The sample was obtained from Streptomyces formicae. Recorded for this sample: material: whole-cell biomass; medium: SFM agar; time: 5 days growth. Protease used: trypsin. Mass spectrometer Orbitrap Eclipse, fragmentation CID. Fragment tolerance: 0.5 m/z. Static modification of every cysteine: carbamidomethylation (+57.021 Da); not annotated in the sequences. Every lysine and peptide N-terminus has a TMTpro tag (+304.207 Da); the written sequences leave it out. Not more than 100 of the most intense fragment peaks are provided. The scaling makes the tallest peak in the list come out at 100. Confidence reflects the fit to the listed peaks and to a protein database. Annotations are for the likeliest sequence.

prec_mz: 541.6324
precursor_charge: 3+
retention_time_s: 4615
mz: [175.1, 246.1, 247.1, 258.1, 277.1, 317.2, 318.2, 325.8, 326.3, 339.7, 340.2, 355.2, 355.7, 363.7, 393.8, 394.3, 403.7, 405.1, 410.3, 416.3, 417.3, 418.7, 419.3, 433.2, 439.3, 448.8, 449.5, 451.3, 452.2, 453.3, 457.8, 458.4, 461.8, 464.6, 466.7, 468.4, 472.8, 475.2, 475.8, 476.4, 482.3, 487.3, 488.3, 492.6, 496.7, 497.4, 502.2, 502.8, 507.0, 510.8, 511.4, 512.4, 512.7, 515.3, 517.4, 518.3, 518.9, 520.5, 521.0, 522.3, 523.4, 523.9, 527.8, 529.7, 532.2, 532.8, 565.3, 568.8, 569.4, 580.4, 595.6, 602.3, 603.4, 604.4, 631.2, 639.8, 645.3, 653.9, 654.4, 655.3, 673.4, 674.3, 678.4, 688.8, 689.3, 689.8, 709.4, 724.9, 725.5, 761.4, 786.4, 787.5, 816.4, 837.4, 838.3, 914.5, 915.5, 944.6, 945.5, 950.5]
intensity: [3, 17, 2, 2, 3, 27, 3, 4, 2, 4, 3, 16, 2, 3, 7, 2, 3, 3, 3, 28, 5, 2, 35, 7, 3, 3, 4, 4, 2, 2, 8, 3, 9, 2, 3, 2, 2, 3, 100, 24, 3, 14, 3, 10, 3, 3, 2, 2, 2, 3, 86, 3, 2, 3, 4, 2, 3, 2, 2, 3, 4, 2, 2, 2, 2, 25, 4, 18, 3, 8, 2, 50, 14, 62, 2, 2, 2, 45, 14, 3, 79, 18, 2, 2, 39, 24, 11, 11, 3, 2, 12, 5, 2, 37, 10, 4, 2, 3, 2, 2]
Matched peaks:
m/z 175.1: y1
m/z 246.1: y2
m/z 317.2: y3
m/z 355.2: b3^2
m/z 393.8: y8^2
m/z 416.3: y4
m/z 417.3: y4 isotope
m/z 419.3: b4^2
m/z 433.2: b1
m/z 457.8: y9^2
m/z 475.8: b5^2
m/z 487.3: y5
m/z 488.3: y5 isotope
m/z 511.4: b6^2
m/z 522.3: y10^2
m/z 568.8: b7^2
m/z 580.4: b2
m/z 602.3: y6
m/z 603.4: y6 isotope
m/z 604.4: b8^2
m/z 653.9: b9^2
m/z 673.4: y7
m/z 674.3: y7 isotope
m/z 689.3: b10^2
m/z 709.4: b3
m/z 724.9: b11^2
m/z 786.4: y8
m/z 787.5: y8 isotope
m/z 837.4: b4
m/z 838.3: b4 isotope
m/z 914.5: y9
m/z 915.5: y9 isotope
m/z 950.5: b5
First choice: QFEQIADAVAAR (confident, 99%)
Modified residues: only the fixed ones | Monoisotopic mass: 1621.8749 Da | Precursor error: +0.3 ppm | Cleavages seen: 11 of 11 | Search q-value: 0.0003 | Measured neutral mass: 1621.875 Da | Stretches of unproven order: none